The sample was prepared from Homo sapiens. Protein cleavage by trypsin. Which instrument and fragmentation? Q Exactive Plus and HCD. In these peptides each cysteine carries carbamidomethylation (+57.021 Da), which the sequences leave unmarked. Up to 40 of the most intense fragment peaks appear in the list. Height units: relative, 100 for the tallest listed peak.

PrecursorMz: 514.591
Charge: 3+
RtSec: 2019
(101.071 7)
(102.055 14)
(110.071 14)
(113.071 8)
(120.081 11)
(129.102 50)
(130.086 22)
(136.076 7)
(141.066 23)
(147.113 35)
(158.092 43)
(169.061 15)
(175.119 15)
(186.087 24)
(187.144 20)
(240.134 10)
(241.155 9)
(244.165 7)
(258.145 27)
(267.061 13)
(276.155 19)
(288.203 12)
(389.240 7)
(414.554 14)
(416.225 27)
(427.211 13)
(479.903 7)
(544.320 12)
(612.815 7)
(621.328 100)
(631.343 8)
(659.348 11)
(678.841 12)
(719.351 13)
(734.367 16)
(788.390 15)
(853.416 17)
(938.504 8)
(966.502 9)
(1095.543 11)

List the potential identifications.
NADPERVENQIEK, very high

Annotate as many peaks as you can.
immonium Q (101.07), immonium E (102.06), y1-H2O (129.10), y1-NH3 (130.09), y1 (147.11), a2 (158.09), b2-NH3 (169.06), b2 (186.09), y2-H2O (258.15), y2 (276.16), y3 (389.24), y10^3 (414.55), y10-NH3^2 (612.82), y10^2 (621.33), y5 (631.34), y11^2 (678.84)